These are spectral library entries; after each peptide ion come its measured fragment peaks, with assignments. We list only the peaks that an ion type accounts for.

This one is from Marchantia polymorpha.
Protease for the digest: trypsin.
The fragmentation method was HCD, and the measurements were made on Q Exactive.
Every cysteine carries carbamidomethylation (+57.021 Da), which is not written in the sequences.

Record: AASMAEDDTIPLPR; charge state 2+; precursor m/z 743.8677
482.310/100 = y4; 1126.574/52 = y10; 230.113/41 = b3; 1055.543/38 = y9; 926.485/38 = y8; 811.471/31 = y7;
175.120/27 = y1; 696.438/26 = y6; 143.082/22 = b2; 104.053/19 = imm(M); 212.104/19 = b3-H2O; 272.172/18 = y2;
211.145/15 = int(IP); 595.393/14 = y5; 191.085/14 = int(SM-CO); 219.079/13 = int(SM); 203.085/12 = int(MA); 290.120/12 = int(ASM);
201.088/11 = int(AE)
Confidence in the match: firm, 99%

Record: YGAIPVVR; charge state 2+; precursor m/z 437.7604
470.309/100 = y4; 136.076/80 = imm(Y); 221.093/68 = b2; 292.130/62 = b3; 711.454/29 = y7; 175.119/22 = y1;
654.432/17 = y6; 583.393/12 = y5; 235.660/9 = y4++; 453.279/8 = y4-NH3; 193.098/6 = a2; 197.129/4 = int(PV);
112.088/3 = imm(R-NH3)
Confidence in the match: firm, 99%

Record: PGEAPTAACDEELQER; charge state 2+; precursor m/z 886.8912
355.160/100 = b4; 1418.632/95 = y12; 284.126/77 = b3; 709.814/70 = y12++; 1149.466/48 = y9; 155.082/42 = b2;
1078.441/38 = y8; 1220.516/37 = y10; 432.224/21 = y3; 918.417/19 = y7; 242.151/19 = int(LQ); 175.121/17 = y1
Confidence in the match: firm, 99%